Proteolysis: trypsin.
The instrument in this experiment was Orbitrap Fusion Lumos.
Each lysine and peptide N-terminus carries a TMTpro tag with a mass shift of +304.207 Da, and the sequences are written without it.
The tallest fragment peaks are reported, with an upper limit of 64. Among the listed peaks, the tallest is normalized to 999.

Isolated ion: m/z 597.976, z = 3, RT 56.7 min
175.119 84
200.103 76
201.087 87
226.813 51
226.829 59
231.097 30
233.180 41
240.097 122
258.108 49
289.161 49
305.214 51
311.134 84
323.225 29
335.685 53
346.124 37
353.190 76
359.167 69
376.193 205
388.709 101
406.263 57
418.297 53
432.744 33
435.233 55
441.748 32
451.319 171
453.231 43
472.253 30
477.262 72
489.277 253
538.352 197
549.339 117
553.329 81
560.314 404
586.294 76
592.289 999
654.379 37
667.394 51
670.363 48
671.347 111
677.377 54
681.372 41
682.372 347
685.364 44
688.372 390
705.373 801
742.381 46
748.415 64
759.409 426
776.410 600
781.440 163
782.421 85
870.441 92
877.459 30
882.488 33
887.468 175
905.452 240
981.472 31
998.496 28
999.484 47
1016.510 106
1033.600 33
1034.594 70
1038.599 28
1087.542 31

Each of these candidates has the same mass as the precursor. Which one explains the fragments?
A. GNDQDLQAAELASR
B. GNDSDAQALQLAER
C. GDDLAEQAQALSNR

C
The counts of b and y ions that match are 1 for A, 1 for B and 15 for C.

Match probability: 99%
Fragment ions: {"y1": 175.12, "y2": 289.16, "y3": 376.19, "y4": 489.28, "y5": 560.31, "y6": 688.37, "y7": 759.41, "y8": 887.47, "y9": 1016.51, "y10": 1087.54, "b2": 477.26, "b3": 592.29, "b4": 705.37, "b5": 776.41, "b6": 905.45, "y3-NH3": 359.17, "y4-NH3": 472.25, "y6-H2O": 670.36, "y6-NH3": 671.35, "y6-H2O^2": 335.69, "y7-NH3": 742.38, "y8-NH3": 870.44, "y8-H2O^2": 435.23, "y9-H2O": 998.50, "y9-NH3": 999.48, "a4": 677.38, "a5": 748.42, "a6": 877.46, "QA internal": 200.10, "AE internal": 201.09, "EQ-H2O internal": 240.10, "EQ internal": 258.11, "whole tag": 305.21}
Probably co-isolated: TFEVTEDESK/3 at m/z 598.32, with y1 451.32, y2 538.35, b2 553.33, y3 667.39, b3 682.37, b4 781.44, y4 782.42, b5 882.49